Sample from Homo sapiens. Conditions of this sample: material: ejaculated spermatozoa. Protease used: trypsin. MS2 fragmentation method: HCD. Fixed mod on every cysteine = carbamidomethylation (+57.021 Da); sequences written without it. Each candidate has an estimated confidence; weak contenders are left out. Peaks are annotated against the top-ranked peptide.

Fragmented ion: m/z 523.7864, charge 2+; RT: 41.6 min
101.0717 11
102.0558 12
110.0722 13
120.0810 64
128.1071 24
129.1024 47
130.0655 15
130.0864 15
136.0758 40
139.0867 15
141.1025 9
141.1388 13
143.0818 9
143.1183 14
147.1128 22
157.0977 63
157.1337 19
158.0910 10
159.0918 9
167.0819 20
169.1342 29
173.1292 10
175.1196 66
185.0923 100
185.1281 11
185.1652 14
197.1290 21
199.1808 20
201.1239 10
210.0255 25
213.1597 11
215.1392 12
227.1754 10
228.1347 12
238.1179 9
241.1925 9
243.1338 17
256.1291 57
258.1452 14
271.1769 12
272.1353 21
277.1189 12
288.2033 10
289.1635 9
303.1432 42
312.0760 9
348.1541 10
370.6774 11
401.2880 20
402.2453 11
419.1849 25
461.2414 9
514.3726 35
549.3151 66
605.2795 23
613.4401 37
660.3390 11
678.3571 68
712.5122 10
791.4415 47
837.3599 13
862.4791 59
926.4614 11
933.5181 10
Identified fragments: Imm-E = 102.0558, Imm-F = 120.0810, internal AA = 143.0818, a2 = 157.0977, internal AL-CO = 157.1337, y1-NH3 = 158.0910, b2-H2O = 167.0819, y1 = 175.1196, b2 = 185.0923, internal AL = 185.1281, internal LE-CO = 215.1392, a3 = 228.1347, b3-H2O = 238.1179, internal LE = 243.1338, b3 = 256.1291, y2-NH3 = 272.1353, internal EF = 277.1189, y2 = 289.1635, y3 = 402.2453, internal ALEF = 461.2414, y4 = 549.3151, y5 = 678.3571, y6 = 791.4415, y7 = 862.4791, y8 = 933.5181
Ranking:
1. [+42.0106]-AAALEFLNR: secure, 99%
Chemical formula: C47H75N13O14
Mass error: +2.5 ppm
Explained intensity: 53%
From protein: Stress-induced-phosphoprotein 1 (STIP1, P31948)
Observed mass: 1045.558 Da
Order taken from the database: none